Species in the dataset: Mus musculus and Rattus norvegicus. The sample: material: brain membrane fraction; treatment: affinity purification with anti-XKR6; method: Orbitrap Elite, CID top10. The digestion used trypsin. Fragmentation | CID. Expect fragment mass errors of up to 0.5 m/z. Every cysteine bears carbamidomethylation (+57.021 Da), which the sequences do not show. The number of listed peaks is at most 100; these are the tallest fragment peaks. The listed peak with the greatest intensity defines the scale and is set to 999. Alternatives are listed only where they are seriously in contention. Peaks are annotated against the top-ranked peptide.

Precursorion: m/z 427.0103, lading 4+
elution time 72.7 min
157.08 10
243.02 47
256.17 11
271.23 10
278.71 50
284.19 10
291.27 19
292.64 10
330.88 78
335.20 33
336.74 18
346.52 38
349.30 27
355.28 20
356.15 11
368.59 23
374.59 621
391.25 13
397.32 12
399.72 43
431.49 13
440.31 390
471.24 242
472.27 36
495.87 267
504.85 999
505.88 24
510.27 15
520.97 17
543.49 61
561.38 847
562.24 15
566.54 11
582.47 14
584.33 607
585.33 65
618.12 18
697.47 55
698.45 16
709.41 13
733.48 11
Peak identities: 349.30 = b6^2, 355.28 = y6^2, 374.59 = y10^3, 440.31 = y8^2, 471.24 = b4, 472.27 = b4 isotope, 495.87 = y9-H2O^2, 504.85 = y9^2, 561.38 = y10^2, 584.33 = b5, 585.33 = b5 isotope, 697.47 = b6, 698.45 = b6 isotope
Top hit: KWVGILEGLQAILHK (0.99)
Modifications: none | Elemental formula: C81H133N21O19 | Explained intensity: 87% | Bond coverage: 5 of 14